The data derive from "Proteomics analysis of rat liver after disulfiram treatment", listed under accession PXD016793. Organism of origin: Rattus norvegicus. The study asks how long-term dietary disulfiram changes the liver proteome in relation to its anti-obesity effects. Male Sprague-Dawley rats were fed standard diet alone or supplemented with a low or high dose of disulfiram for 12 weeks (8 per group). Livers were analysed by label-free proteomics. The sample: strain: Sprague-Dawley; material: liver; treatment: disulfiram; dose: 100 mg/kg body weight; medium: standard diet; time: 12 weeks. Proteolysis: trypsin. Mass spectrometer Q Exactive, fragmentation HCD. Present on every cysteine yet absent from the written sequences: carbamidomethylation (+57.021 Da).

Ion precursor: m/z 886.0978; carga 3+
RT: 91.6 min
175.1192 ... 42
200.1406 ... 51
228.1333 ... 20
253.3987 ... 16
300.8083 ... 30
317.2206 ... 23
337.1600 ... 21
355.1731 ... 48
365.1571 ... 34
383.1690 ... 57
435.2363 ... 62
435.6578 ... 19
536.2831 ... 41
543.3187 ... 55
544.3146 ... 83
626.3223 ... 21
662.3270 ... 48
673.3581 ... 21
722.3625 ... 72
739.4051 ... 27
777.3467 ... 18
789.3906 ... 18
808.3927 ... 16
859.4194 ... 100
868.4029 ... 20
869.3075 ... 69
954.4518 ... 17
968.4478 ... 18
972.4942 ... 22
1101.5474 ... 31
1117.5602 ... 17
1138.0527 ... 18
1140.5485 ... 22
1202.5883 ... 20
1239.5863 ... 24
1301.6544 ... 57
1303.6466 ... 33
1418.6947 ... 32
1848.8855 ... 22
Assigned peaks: 175.12 y1 +R, 435.24 y3 +PY, 536.28 y4 +T, 722.36 y5 +W, 859.42 y6 +H, 972.49 y7 +I, 1101.55 y8 +E, 1202.59 y9 +T, 1303.65 y10 +T, 1848.89 y16, 383.17 b4, 808.39 b8, 1239.59 b13, 365.16 b4-18, 355.17 a4, 200.14 int. NL-28, 228.13 int. NL
Putative peptide: GTSHPTNLGSSSLNTTEIHWTPYR (99%)
Modifications: none
Chemical formula: C115H174N34O39
Precursor mass error: +1.4 ppm
Explained intensity: 51%
Bonds covered: 12 of 23
Protein match: Vinexin (Sorbs3, A6HTJ5)
Position in protein: 657-680
Taxon: Rattus norvegicus
Residues whose order the peaks leave open: G1-H4, P5-L8, G9-L13, P22-Y23